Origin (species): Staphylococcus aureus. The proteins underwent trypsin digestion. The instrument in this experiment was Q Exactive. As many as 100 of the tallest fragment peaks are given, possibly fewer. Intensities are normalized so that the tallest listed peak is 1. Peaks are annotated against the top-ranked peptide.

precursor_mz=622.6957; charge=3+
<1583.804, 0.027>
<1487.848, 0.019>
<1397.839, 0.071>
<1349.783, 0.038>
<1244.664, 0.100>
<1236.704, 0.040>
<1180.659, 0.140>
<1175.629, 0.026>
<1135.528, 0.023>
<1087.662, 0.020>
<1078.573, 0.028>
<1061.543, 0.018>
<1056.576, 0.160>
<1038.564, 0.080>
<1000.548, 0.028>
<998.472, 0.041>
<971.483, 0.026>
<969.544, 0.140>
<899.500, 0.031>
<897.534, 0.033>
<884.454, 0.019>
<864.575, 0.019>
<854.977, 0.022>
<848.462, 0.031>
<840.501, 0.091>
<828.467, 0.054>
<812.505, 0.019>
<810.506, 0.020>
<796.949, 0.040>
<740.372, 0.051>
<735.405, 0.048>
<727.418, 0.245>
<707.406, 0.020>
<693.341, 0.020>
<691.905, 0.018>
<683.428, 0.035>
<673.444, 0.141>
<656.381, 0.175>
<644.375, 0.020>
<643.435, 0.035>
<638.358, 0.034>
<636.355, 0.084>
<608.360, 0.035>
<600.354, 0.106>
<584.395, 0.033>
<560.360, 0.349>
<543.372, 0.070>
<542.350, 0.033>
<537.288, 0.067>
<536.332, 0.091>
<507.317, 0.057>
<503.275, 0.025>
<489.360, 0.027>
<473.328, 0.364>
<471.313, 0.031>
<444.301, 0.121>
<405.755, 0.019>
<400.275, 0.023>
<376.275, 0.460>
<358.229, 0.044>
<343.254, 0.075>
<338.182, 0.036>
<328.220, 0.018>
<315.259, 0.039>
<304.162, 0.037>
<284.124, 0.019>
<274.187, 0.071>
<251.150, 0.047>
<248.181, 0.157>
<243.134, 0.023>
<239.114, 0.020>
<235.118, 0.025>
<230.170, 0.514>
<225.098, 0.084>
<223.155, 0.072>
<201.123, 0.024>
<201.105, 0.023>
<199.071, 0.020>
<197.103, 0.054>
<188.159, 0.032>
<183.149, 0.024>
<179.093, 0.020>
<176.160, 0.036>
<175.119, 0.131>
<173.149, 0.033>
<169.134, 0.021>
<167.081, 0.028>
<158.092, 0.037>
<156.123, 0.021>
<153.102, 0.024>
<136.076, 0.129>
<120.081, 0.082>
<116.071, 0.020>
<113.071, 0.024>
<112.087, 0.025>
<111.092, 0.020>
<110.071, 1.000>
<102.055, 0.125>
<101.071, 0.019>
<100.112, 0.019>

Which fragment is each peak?
- y1, 376.275
- y2, 473.328
- y3, 560.360
- y4, 673.444
- y5, 810.506
- y5^2, 405.755
- y6, 897.534
- b1, 343.254
- b2, 444.301
- b4, 656.381
- b5, 727.418
- b6, 840.501
- b7, 969.544
- b8, 1056.576
- y3-18, 542.350
- y4-18^2, 328.220
- b8-18, 1038.564
- b9-18, 1175.629
- a1, 315.259
- a6, 812.505
- internal SH-28, 197.103
- internal IS, 201.123
- internal HI-28, 223.155
- internal SH, 225.098
- internal LE, 243.134
- internal HI, 251.150
- internal PDA, 284.124
- internal SHI, 338.182
- Imm-E, 102.055
- Imm-H, 110.071
- tag ion, 230.170

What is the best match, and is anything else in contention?
* (tmt)-ITPDALESHISPK(tmt) - 99%

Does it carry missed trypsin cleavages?
No, none.

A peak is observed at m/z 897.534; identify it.
Peak at m/z 897.534, assigned y6: the last 6 residues (SHISPK), charge 1+.